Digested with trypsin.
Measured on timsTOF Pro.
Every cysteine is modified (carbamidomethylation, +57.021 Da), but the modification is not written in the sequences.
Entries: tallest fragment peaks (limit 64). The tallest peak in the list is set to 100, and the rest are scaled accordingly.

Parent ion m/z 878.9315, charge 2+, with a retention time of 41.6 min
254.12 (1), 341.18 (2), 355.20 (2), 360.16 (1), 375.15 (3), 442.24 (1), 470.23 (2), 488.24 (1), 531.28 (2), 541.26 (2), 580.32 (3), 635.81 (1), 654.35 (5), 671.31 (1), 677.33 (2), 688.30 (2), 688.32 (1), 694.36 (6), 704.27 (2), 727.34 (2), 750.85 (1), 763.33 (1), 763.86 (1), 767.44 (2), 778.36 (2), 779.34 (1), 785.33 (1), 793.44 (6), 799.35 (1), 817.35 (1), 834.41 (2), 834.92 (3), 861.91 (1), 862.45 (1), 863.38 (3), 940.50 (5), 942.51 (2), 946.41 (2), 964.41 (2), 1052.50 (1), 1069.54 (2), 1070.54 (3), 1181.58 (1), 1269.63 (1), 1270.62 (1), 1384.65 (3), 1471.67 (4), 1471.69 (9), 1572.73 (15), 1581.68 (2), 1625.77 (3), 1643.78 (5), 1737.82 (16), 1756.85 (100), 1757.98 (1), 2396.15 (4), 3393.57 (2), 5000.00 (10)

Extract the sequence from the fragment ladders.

The precursor m/z of 878.9315 at charge 2+ translates to a neutral mass of 1755.848 Da.

Starting from water plus a proton (19.018), the y series reads from the C-terminus:
y(n) 580.32: +561.30 = an unread stretch
y(n) 694.36: +114.04 = N
y(n) 793.44: +99.08 = V
y(n) 940.50: +147.06 = F
y(n) 1069.54: +129.04 = E
y(n) 1269.63: +200.09 = perhaps A + E (order unknown)
y(n) 1384.65: +115.02 = D
y(n) 1471.69: +87.04 = S
y(n) 1572.73: +101.04 = T
y(n) 1643.78: +71.05 = A
The gap from the last y ion to the whole peptide (MH+) is 113.08, which corresponds to L/I

b series, read from the N-terminus, starting from a proton (1.007):
b(n) 488.24: +487.23 = an unread stretch
b(n) 688.32: +200.08 = perhaps A + E (order unknown)
b(n) 817.35: +129.03 = E

From these steps alone: LATSD[200.08]EFVN[561.30]. Read L as L or I.

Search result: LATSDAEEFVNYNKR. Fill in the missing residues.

The gap of 200.08 is AE, calculated 200.080.
The gap of 561.30 is YNKR, calculated 561.302.
Calculated mass 1755.843 Da; observed 1755.848 Da.

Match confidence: near certain
Fragment annotation: [(580.32, "y4"), (694.36, "y5"), (793.44, "y6"), (940.50, "y7"), (1069.54, "y8"), (1269.63, "y10"), (1384.65, "y11"), (1471.69, "y12"), (1572.73, "y13"), (1643.78, "y14"), (488.24, "b5"), (688.32, "b7"), (817.35, "b8"), (677.33, "y5-NH3"), (1181.58, "y9-NH3"), (727.34, "y12-H2O 2+"), (778.36, "y13-NH3 2+"), (1625.77, "y14-H2O"), (355.20, "b4-H2O"), (470.23, "b5-H2O"), (541.26, "b6-H2O"), (799.35, "b8-H2O"), (946.41, "b9-H2O"), (1756.85, "parent"), (375.15, "ATSD internal"), (1070.54, "y8 M+1"), (1270.62, "y10 M+1")]